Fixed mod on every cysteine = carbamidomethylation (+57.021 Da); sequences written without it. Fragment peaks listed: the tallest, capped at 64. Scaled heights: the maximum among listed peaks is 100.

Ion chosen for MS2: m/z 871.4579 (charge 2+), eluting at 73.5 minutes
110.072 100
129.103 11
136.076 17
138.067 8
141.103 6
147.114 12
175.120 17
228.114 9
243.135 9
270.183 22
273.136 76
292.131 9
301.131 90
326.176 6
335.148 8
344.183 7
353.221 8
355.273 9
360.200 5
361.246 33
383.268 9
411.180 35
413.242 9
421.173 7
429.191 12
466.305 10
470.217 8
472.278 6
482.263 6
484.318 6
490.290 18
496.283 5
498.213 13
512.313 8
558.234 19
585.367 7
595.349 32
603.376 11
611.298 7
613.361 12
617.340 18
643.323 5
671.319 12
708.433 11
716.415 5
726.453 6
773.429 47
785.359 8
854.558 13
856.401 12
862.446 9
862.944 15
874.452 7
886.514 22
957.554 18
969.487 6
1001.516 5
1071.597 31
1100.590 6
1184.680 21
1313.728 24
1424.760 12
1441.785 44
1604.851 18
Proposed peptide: HYQELNAIGVGSIANR, confident
Formula: C75H120N24O24
Monoisotopic mass: 1740.8907 Da
Bonds covered: 12 of 15
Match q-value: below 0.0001
Protein match: Slk19p (KER1, Q5ADT0)
Position in protein: 267-282
Neutral mass: 1740.901 Da
Peak identities:
immonium H	110.07
b2	301.13
a2	273.14
y8	773.43
y14	1441.79
b3-H2O	411.18
y11	1071.60
y13	1313.73
y9	886.51
internal IGV	270.18
y12	1184.68
b4	558.23
y10	957.55
y15	1604.85
y6	617.34
y1	175.12
immonium Y	136.08
precursor-NH3++	862.94
y14-NH3	1424.76
b7	856.40
b5	671.32
b3	429.19
internal EL	243.14
precursor-H2O++	862.45
internal YQ	292.13
b6	785.36
internal YQE	421.17
b8	969.49
y3	360.20
a5	643.32
y7	716.42

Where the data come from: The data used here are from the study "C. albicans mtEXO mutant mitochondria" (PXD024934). Sample species: Candida albicans. Sample conditions: material: isolated mitochondria; extract: FASP trypsin digest. Digestion protease: trypsin. Instrument: LTQ Orbitrap Elite (fragmentation by HCD).